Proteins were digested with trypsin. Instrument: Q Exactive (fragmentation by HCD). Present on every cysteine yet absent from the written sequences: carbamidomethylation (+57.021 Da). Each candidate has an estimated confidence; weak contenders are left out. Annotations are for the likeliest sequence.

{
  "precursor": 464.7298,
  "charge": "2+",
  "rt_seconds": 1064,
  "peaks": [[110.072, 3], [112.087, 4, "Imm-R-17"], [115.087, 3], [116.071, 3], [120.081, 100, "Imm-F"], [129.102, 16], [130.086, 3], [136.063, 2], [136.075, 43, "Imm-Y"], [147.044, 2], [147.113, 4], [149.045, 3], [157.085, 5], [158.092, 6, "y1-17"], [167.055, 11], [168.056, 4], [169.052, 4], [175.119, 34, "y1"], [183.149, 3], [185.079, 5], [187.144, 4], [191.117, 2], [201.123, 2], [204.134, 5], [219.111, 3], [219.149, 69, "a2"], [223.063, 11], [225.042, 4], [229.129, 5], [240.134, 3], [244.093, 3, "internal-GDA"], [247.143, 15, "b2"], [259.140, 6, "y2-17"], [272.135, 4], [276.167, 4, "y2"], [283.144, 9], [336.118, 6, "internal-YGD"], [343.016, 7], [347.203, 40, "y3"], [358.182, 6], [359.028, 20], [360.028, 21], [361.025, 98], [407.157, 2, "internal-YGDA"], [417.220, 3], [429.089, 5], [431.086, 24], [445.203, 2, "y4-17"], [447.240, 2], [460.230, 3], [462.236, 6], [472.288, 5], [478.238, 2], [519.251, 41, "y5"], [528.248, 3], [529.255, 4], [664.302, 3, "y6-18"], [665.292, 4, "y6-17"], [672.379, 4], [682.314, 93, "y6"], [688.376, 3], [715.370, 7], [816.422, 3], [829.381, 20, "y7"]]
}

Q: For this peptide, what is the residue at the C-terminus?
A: The residue is arginine (R).

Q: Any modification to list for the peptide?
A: The answer is no.

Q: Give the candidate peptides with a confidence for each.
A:
* VFYGDATR | near certain

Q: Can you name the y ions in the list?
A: y1, y2, y3, y5, y6 and y7.

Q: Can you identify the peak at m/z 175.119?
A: It is y1 at m/z 175.119: the last residue (R), charge 1+.